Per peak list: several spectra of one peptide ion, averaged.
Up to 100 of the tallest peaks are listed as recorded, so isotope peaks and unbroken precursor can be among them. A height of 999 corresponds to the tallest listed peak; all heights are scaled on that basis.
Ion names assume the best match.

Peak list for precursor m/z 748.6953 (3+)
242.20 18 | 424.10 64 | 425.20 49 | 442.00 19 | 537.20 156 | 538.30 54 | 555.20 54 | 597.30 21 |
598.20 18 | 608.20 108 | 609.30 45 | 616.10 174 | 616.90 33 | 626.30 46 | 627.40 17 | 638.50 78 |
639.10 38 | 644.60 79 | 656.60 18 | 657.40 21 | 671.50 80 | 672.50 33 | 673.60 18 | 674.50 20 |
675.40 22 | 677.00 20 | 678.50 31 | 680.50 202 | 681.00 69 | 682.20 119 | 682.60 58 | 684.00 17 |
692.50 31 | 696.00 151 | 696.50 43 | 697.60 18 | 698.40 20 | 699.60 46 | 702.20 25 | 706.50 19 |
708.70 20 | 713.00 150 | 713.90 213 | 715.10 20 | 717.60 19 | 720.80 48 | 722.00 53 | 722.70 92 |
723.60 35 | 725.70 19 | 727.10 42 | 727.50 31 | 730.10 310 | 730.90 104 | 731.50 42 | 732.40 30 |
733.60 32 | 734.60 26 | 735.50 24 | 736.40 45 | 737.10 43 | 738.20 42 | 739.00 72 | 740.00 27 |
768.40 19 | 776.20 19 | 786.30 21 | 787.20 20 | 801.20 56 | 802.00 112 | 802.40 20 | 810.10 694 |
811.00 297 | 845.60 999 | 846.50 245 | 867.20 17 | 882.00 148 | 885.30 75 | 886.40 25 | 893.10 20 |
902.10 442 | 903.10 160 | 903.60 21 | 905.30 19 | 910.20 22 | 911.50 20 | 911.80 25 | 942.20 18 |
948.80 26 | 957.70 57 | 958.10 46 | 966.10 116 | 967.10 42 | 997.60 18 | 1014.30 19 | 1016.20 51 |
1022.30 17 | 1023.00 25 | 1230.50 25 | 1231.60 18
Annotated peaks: y5 597.30, y12 1230.50, y12²⁺ 616.10, y13²⁺ +E 680.50, y14²⁺ +V 730.10, y15²⁺ +C[Carbamidomethyl] 810.10, y16²⁺ +A 845.60, y17²⁺ +L 902.10, y18²⁺ +Q 966.10, y19³⁺ +L 682.20, b5 555.20, b7 +AC[Carbamidomethyl] 786.30, b8 +V 885.30, b5-H2O 537.20, b6-H2O 608.20, y12 13C 1231.60
Possible sequences:
  EALQLAC[Carbamidomethyl]VEPSAAAHVGDSYR (secure, 99%)
Elemental formula: C95H150N28O33S
Cleavages seen: 9 of 20

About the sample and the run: The sample was taken from Rattus norvegicus. Peptide fragmentation: CID. Fragment tolerance: 0.5 m/z.